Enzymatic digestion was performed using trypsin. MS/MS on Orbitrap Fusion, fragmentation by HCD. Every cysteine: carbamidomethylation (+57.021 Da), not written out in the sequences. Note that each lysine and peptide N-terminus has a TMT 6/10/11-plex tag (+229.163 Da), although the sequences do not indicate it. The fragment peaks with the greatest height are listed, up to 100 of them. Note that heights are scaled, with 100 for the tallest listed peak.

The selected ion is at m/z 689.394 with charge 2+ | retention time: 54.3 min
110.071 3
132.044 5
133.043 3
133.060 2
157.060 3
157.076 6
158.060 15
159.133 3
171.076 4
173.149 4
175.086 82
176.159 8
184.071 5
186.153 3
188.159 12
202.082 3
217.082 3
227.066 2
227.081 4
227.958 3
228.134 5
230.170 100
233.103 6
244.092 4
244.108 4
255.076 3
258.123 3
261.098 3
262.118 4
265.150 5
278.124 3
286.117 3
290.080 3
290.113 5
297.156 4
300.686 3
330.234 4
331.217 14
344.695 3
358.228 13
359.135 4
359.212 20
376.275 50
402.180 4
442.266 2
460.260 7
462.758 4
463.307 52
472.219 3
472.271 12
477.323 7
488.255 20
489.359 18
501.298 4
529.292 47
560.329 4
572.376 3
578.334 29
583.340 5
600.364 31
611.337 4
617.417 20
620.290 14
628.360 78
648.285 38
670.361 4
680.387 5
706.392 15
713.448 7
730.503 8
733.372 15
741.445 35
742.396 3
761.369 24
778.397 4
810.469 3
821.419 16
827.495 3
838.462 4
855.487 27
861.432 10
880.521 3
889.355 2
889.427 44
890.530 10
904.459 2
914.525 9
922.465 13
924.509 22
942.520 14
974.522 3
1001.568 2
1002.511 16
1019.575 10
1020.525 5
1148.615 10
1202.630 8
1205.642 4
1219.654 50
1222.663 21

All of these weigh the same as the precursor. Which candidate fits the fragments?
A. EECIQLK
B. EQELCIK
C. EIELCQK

Selected: A, EECIQLK.

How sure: 99%
Labelled peaks:
* 133.04 = C(cam) immonium
* 230.17 = tag ion
* 331.22 = a(1)
* 359.21 = b(1)
* 376.28 = y(1)
* 402.18 = internal-CIQ
* 460.26 = a(2)
* 488.26 = b(2)
* 489.36 = y(2)
* 617.42 = y(3)
* 620.29 = a(3)
* 648.29 = b(3)
* 680.39 = precursor-H2O++
* 730.50 = y(4)
* 733.37 = a(4)
* 761.37 = b(4)
* 861.43 = a(5)
* 889.43 = b(5)
* 890.53 = y(5)
* 974.52 = a(6)
* 1001.57 = y(6)-H2O
* 1002.51 = b(6)
* 1019.58 = y(6)